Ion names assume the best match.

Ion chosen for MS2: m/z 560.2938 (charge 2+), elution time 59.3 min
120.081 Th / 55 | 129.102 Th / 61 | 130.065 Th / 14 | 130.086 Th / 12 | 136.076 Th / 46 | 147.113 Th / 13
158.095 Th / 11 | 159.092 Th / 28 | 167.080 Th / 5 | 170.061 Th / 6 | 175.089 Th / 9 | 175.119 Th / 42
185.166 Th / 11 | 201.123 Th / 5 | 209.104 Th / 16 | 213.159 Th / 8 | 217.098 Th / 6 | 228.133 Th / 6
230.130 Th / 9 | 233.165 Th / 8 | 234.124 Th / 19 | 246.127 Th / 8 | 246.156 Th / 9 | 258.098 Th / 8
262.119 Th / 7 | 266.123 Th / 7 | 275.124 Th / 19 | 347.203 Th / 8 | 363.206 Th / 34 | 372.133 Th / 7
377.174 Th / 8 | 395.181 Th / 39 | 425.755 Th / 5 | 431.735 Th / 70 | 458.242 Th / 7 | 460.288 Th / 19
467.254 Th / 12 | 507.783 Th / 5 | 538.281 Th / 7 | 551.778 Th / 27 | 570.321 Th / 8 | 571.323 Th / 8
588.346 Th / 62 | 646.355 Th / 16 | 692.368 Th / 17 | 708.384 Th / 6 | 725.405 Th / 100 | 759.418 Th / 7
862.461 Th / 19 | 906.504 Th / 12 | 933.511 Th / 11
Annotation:
175.119: y1
246.156: y2
347.203: y3
460.288: y4
588.346: y5
725.405: y6
363.206: y6++
862.461: y7
431.735: y7++
467.254: y8++
395.181: b3
158.095: y1-NH3
571.323: y5-NH3
708.384: y6-NH3
377.174: b3-H2O
230.130: a2
551.778: precursor-NH3++
209.104: AH internal
266.123: HQ internal
275.124: HH internal
159.092: immonium W
Peptide: WAHHQLTAR
Probability: 0.99
Molecular formula: C50H74N18O12; Explained intensity: 57%; Observed mass: 1118.573 Da; Cleavage: one end was not made by the enzyme; Residues the ladder does not order: none

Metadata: Digested with trypsin. Which instrument? Q Exactive HF.